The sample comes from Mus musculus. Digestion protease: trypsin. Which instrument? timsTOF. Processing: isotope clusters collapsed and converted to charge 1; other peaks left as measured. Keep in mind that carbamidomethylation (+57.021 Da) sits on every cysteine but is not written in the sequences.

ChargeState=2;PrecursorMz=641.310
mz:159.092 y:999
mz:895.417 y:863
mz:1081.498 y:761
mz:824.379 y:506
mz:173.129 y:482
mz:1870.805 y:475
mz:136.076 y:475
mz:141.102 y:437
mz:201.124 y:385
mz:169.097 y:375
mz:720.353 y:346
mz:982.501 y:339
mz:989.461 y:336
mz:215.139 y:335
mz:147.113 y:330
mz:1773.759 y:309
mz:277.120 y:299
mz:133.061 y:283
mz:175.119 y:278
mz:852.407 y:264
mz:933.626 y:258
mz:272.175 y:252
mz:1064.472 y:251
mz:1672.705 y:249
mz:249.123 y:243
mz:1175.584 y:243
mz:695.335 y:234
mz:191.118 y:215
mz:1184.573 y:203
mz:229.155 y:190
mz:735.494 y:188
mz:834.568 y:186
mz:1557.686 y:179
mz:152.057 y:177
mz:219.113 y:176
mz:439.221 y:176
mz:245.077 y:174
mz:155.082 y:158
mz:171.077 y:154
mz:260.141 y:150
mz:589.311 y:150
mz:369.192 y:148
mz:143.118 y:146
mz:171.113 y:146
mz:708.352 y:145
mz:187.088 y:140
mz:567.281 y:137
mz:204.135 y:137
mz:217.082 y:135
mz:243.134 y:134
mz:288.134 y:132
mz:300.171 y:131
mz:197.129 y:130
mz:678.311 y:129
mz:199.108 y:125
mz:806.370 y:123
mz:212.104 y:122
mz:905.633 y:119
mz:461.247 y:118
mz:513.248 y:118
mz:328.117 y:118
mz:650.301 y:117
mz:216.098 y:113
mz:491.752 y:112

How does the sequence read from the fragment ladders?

The precursor m/z of 641.310 at charge 2+ translates to a neutral mass of 1280.605 Da.

Series: y; read from: C-terminus; start: water plus a proton (19.018):
y1 147.113: +128.095 = K
y3 439.221: +292.108 = a gap, perhaps E + Y
y4 567.281: +128.060 = Q
y5 695.335: +128.054 = Q
y6 824.379: +129.044 = E
y7 895.417: +71.038 = A
y8 1081.498: +186.081 = W
Last y -> MH+ (whole peptide): 200.11 = a gap, perhaps L/I + S, or T + V

These singly charged ions give only part of the sequence: [200.11]WAEQQ[292.108]K.

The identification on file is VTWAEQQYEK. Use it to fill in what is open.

- VT: calculated 200.116, observed 200.11
- YE: calculated 292.106, observed 292.108
The whole peptide comes to 1280.604 Da, against 1280.605 measured.

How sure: 0.99
Labelled peaks: 136.076 (imm Y) | 147.113 (y1) | 159.092 (imm W) | 173.129 (a2) | 201.124 (b2) | 369.192 (b3-H2O) | 439.221 (y3) | 567.281 (y4) | 678.311 (y5-NH3) | 695.335 (y5) | 806.370 (y6-H2O) | 824.379 (y6) | 895.417 (y7) | 1064.472 (y8-NH3) | 1081.498 (y8)